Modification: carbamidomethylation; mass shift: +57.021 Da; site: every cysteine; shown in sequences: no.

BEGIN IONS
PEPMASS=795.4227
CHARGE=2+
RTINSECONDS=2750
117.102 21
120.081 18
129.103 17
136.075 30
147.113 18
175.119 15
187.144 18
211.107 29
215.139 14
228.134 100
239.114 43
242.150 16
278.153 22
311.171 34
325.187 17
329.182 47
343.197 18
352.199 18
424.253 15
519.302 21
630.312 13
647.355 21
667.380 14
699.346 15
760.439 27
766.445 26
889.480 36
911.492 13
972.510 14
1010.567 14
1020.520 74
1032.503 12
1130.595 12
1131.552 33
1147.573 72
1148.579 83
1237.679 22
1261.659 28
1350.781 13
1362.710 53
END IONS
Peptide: VQTLQMELQQIMK
Conf.: almost certain, 99%
Mods: none; Molecular formula: C68H120N18O21S2; Monoisotopic mass: 1588.8317 Da; Error: -0.5 ppm; Intensity explained: 64%; Protein: Glutamine--fructose-6-phosphate aminotransferase [isomerizing] 1 (GFPT1, Q06210); Position in protein: 324-336
Peak identities:
y1+	147.113
y2+	278.153
y5+	647.355
y6+	760.439
y7+	889.480
y8+	1020.520
y9+	1148.579
y10+	1261.659
y11+	1362.710
b2+	228.134
b3+	329.182
y1-H2O+	129.103
y9-NH3+	1131.552
b2-NH3+	211.107
b3-H2O+	311.171
b4-H2O+	424.253
internal-TL-CO	187.144
internal-TL	215.139
internal-LQ	242.150
internal-QTL-H2O	325.187
internal-QTL	343.197

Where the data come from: Sample: Homo sapiens. Fragmentation method: HCD.